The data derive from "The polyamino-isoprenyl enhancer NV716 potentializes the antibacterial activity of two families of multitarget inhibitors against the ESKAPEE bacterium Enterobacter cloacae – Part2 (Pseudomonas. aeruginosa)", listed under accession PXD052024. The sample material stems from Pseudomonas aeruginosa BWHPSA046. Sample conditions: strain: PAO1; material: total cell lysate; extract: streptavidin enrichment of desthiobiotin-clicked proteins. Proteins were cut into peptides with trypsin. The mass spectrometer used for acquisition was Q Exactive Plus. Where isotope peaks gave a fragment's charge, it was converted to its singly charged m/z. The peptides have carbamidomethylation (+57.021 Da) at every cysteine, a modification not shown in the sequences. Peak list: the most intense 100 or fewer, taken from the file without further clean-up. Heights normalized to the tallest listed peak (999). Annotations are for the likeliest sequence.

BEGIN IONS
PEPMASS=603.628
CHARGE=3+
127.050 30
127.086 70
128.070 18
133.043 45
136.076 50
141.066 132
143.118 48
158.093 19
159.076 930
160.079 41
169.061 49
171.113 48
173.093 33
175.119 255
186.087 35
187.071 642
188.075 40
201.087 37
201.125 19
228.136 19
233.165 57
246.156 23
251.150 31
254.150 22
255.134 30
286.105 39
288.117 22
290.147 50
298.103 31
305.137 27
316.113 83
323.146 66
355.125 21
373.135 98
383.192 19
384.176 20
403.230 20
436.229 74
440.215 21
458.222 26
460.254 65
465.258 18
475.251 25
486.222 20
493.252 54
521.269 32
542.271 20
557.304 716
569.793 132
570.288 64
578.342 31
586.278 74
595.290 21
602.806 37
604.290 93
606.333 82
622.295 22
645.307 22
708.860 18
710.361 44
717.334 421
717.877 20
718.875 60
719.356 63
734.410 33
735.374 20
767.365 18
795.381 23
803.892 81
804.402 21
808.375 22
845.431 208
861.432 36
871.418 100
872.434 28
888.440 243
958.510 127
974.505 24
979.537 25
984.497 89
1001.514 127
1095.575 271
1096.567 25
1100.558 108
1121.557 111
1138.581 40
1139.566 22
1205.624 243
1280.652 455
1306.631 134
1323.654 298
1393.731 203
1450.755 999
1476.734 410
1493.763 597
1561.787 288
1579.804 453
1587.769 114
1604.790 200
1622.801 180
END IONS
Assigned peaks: 175.119 = y1; 290.147 = y2; 403.230 = y3; 460.254 = y4; 557.304 = y5; 717.334 = y6; 888.440 = y7; 1001.514 = y8; 1138.581 = y9; 569.793 = y9++; 1323.654 = y11; 718.875 = y12++; 1493.763 = y13; 1622.801 = y14; 187.071 = b2; 316.113 = b3; 373.135 = b4; 486.222 = b5; 158.093 = y1-NH3; 871.418 = y7-NH3; 984.497 = y8-NH3; 1121.557 = y9-NH3; 1306.631 = y11-NH3; 710.361 = y12-NH3++; 1476.734 = y13-NH3; 1604.790 = y14-H2O; 169.061 = b2-H2O; 298.103 = b3-H2O; 355.125 = b4-H2O; 159.076 = a2; 288.117 = a3; 458.222 = a5; 143.118 = internal-GL-CO; 171.113 = internal-GL; 173.093 = internal-AE-CO; 186.087 = internal-GQ; 201.087 = internal-AE; 228.136 = internal-GLG; 251.150 = internal-HL; 323.146 = internal-GQH; 383.192 = internal-PGID; 436.229 = internal-LGQH; 542.271 = internal-LK[Carbamyl]CP; 133.043 = imm. C(cam); 160.079 = a2 isotope; 188.075 = b2 isotope
Plausible peptides: {"DAEGLGQHLK[Carbamyl]CPGIDR": "highly likely, 90%"}
PTMs: carbamylation on K10
Molecular formula: C74H121N25O26S
Explained intensity: 57%
Backbone bonds with an ion: 13 of 15
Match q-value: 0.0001
From protein: Glyceraldehyde-3-phosphate dehydrogenase-like protein (gap2, Q02PG5)
Residues: 222-237
Neutral mass: 1807.862 Da